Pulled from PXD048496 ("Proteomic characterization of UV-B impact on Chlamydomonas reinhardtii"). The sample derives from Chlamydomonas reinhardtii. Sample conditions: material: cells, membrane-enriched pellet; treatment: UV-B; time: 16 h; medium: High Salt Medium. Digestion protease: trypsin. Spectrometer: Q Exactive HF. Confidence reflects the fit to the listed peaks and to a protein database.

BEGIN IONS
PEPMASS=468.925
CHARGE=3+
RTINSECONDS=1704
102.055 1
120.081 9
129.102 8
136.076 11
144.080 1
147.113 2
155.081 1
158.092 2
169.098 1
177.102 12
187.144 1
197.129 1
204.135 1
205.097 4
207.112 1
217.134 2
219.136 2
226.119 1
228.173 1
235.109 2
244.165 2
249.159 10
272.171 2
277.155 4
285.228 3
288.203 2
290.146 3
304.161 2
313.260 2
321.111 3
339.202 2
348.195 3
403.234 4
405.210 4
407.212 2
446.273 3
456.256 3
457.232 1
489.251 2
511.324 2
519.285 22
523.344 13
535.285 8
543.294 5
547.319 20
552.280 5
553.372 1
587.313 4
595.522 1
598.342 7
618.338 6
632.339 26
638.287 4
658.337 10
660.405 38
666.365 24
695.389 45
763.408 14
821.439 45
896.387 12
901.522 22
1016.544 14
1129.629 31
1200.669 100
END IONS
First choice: GFALDRLPASTTR
Probability: 90%
Mods: none; Formula: C61H101N19O19; Calculated mass: 1403.7521 Da; Explained intensity: 38%; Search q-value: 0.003; Source protein: FAD-binding FR-type domain-containing protein (CHLRE_01g000350v5, A0A2K3E4N1); Order taken from the database: G1-F2, R6-L7, A9-R13
Identified fragments:
535.285 → y(5)
632.339 → y(6)
901.522 → y(8)
1016.544 → y(9)
1129.629 → y(10)
1200.669 → y(11)
205.097 → b(2)
158.092 → y(1)-NH3
177.102 → a(2)
456.256 → internal ALDR
120.081 → Imm-F